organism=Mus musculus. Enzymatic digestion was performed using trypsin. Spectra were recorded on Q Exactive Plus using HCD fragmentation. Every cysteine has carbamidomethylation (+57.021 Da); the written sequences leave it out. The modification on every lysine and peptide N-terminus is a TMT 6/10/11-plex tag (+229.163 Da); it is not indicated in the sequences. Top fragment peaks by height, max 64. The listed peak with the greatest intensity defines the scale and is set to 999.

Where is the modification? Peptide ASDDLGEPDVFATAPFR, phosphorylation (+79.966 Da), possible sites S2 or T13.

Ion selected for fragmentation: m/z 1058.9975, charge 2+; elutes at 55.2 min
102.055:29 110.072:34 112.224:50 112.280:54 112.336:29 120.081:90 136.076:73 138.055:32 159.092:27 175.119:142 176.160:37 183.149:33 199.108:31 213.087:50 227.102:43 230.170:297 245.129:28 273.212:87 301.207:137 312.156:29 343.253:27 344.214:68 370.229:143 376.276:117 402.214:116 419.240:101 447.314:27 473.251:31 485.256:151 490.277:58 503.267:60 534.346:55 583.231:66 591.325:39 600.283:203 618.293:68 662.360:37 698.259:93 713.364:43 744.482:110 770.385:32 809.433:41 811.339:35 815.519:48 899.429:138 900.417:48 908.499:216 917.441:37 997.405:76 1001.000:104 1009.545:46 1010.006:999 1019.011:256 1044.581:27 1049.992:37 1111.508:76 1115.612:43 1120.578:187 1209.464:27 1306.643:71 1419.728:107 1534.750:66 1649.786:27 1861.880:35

The site of modification is S2; the peptide is AS[+79.9663]DDLGEPDVFATAPFR. The ion evidence from y8 at 908.499, y10 at 1120.578 and y13 at 1419.728 matches a modified S2 and not a modification on T13.

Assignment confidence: 0.99
Peak identities: [(1010.006, "p-H3PO4^2"), (230.170, "intact tag"), (908.499, "y8"), (600.283, "b4-H3PO4"), (1120.578, "y10"), (485.256, "b3-H3PO4"), (370.229, "b2-H3PO4"), (175.119, "y1"), (899.429, "b7-H3PO4"), (301.207, "b1"), (402.214, "y3-NH3"), (1419.728, "y13"), (419.240, "y3"), (698.259, "b4"), (120.081, "immonium F"), (273.212, "a1"), (1111.508, "b9-H3PO4"), (997.405, "b7"), (1306.643, "y12"), (1534.750, "y14"), (583.231, "b3"), (490.277, "y4"), (213.087, "PD internal"), (227.102, "EP internal"), (713.364, "b5-H3PO4"), (809.433, "y7"), (591.325, "y5"), (662.360, "y6"), (1049.992, "p-H2O^2"), (811.339, "b5"), (770.385, "b6-H3PO4"), (473.251, "y4-NH3"), (199.108, "EP-CO internal"), (102.055, "immonium E"), (312.156, "PDV internal"), (245.129, "PF internal"), (1649.786, "y15")]